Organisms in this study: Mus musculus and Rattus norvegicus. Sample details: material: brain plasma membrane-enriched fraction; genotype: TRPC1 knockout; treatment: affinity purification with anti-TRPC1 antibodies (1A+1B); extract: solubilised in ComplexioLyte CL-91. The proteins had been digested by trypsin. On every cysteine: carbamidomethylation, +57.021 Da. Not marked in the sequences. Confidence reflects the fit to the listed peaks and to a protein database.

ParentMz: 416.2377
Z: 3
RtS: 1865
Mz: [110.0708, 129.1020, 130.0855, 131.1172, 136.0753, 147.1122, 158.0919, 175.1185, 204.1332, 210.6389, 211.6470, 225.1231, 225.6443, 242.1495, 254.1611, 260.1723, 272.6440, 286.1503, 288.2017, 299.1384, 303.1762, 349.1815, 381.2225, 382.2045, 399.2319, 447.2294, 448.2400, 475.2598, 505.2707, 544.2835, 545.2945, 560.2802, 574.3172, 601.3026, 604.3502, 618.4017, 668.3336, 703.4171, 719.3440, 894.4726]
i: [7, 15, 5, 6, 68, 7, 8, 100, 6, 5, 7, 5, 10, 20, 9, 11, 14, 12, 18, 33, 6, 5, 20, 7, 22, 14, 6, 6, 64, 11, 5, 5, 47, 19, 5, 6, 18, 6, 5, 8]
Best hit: VPRPPVGPGQSR (98%)
Calculated mass: 1245.6942 Da; Mass error: -2.3 ppm; Backbone bonds with an ion: 7 of 11; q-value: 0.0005; Species: Rattus norvegicus; Precursor neutral mass: 1245.691 Da; Order not fixed by the main ion series: P2-R3, P5-V6, G9-S11
Peak assignments: y1-17 158.0919, y1 175.1185, b4(2+) 225.6443, y5(2+) 272.6440, y4 447.2294, y4 isotope 448.2400, int PPVGPG 505.2707, y5 544.2835, y5 isotope 545.2945, y11(2+) 574.3172, y6 601.3026, int PRPPVG 604.3502, b7 703.4171, y9 894.4726